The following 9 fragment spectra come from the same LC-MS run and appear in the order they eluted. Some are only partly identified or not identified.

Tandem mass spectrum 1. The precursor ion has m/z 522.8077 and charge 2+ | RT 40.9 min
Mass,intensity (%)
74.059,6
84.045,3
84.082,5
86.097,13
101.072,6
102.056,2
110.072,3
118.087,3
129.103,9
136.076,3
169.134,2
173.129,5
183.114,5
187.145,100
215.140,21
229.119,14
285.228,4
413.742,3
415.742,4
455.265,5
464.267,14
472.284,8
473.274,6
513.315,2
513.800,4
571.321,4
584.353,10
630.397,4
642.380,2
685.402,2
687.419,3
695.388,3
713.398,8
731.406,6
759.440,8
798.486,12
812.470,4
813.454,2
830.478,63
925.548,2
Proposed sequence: TIRIADKEV, probability 0.55 or TIIRADKEV, probability 0.20
Peak assignments under the best match: {"a1": 74.06, "imm E-H2O": 84.05, "imm K-NH3": 84.08, "imm L/I": 86.10, "imm E": 102.06, "y1": 118.09, "a2": 187.15, "b2": 215.14, "y2-H2O": 229.12, "y7++": 415.74, "b8-H2O++": 455.27, "b8++": 464.27, "y8++": 472.28, "p-H2O++": 513.80, "b7": 798.49, "y7-H2O": 812.47, "y7-NH3": 813.45, "y7": 830.48, "y8-H2O": 925.55}

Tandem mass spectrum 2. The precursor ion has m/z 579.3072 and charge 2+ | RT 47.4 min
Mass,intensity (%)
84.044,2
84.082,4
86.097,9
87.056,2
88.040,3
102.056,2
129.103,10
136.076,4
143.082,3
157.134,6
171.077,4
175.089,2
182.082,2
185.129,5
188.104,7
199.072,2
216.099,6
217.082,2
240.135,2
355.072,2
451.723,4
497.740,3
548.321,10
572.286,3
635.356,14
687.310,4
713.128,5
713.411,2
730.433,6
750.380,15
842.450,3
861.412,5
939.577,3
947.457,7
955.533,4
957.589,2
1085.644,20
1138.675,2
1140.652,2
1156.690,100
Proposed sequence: no reliable match

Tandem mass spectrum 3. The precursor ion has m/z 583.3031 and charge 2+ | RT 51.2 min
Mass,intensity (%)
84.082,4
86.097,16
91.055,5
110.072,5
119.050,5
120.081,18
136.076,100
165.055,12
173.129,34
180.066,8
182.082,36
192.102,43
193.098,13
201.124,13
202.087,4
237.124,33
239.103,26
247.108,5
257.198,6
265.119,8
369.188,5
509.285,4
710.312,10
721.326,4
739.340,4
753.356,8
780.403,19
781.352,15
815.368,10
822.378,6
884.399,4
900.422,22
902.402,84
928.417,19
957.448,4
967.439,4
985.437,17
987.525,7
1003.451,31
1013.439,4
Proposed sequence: SIANPNSLNHV, probability 0.55
Peak assignments: {"imm L/I": 86.10, "imm H": 110.07, "a2": 173.13, "b2": 201.12, "y3": 369.19, "y7": 780.40}
Probably mixed in: YTSSRDAFGY, 2+, precursor 583.76. Ions: y1 182.08, y2 239.10, b2 265.12, b6 710.31, b7 781.35, y7 815.37, y8 902.40, b8 928.42, b9 985.44, y9 1003.45

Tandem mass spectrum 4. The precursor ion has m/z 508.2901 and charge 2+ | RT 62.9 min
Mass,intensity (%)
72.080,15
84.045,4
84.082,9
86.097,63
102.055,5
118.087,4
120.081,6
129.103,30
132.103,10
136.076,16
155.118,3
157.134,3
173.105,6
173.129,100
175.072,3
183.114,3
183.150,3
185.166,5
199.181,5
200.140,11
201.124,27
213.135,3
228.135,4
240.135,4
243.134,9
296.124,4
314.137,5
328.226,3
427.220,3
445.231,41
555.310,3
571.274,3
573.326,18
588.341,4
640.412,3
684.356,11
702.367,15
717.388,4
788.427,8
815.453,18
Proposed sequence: SLLEKPSEL, probability 0.95
Formula: C45H78N10O16; Error: +5.8 ppm; Bond coverage: 5 of 8
Peak assignments: {"imm E-H2O": 84.05, "imm K-NH3": 84.08, "imm L/I": 86.10, "imm E": 102.06, "y1": 132.10, "a2": 173.13, "b2-H2O": 183.11, "b2": 201.12, "y2-H2O": 243.13, "int. PSE-H2O": 296.12, "int. PSE": 314.14, "y4-H2O": 427.22, "y4": 445.23, "y5-H2O": 555.31, "y5": 573.33, "y6-H2O": 684.36, "y6": 702.37, "y7": 815.45}

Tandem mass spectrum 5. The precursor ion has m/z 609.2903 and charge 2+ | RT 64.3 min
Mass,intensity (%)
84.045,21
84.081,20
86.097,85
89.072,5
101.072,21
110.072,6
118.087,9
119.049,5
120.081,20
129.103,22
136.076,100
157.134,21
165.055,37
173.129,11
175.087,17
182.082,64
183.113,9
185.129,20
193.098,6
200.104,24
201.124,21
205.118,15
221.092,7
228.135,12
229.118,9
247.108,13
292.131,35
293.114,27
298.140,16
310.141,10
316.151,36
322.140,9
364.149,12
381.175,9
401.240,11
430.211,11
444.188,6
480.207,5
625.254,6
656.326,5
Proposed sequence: LSDISTGYAQY, probability 0.95
Formula: C54H80N12O20; Error: +4.0 ppm; Bond coverage: 5 of 10
Peak assignments: {"imm Q-NH3": 84.05, "imm L/I": 86.10, "imm Q": 101.07, "imm Y": 136.08, "a2": 173.13, "y1": 182.08, "b2-H2O": 183.11, "int. GY-CO": 193.10, "int. AQ": 200.10, "b2": 201.12, "int. GY": 221.09, "int. DI": 229.12, "y2-H2O": 292.13, "y2-NH3": 293.11, "b3-H2O": 298.14, "y2": 310.14, "b3": 316.15, "int. TGY": 322.14, "y3-NH3": 364.15, "y3": 381.18, "b7-H2O": 656.33}

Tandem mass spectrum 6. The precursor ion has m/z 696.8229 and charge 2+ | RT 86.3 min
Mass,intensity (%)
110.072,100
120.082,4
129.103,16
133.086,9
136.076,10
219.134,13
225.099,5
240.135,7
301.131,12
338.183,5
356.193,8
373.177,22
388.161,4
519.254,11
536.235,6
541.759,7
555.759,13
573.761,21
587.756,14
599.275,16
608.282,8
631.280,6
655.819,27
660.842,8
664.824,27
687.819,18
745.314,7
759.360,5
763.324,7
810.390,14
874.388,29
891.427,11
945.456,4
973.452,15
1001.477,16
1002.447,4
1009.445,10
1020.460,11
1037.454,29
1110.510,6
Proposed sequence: unassigned

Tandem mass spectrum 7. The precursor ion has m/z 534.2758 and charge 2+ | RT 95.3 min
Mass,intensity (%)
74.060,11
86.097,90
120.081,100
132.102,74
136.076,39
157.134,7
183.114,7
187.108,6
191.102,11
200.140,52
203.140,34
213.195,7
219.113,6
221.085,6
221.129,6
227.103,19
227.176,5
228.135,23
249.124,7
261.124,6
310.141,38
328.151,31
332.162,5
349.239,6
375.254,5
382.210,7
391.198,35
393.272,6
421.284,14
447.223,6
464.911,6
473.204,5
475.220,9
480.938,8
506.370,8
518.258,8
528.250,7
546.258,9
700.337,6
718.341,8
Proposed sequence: NLYPETFAL, probability 0.85
Formula: C51H74N10O15; Error: +3.3 ppm; Bond coverage: 5 of 8
Peak assignments: {"imm T": 74.06, "imm L/I": 86.10, "imm F": 120.08, "y1": 132.10, "imm Y": 136.08, "a2": 200.14, "y2": 203.14, "int. FA": 219.11, "int. TF-CO": 221.13, "int. PE": 227.10, "b2": 228.14, "int. TF": 249.12, "int. YP": 261.12, "int. PET-H2O": 310.14, "int. PET": 328.15, "b3": 391.20, "int. PETF": 475.22, "int. PETFA": 546.26, "b6-H2O": 700.34, "b6": 718.34}

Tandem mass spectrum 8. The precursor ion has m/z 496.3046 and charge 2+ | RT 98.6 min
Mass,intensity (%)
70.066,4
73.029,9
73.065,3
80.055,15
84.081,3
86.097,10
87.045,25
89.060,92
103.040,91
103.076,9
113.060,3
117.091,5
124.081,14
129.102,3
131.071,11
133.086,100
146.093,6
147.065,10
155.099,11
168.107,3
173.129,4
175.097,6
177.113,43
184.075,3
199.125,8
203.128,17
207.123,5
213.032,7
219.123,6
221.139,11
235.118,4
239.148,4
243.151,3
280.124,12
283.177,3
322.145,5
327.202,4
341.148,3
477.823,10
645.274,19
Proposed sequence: unidentified

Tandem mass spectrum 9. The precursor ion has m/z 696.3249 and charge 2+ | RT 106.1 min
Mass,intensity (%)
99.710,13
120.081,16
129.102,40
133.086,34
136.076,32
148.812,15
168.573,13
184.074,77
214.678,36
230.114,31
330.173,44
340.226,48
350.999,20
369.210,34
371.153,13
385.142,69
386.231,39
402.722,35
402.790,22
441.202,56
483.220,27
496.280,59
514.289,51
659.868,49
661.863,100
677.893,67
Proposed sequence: no reliable match

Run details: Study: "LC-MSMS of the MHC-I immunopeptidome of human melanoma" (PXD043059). The biological material was derived from Homo sapiens. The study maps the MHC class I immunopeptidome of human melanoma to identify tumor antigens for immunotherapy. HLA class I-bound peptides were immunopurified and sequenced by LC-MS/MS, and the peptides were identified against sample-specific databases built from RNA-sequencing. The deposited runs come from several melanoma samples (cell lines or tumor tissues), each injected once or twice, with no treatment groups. Proteolytic digestion was not part of the sample preparation. MS instrument: orbitrap.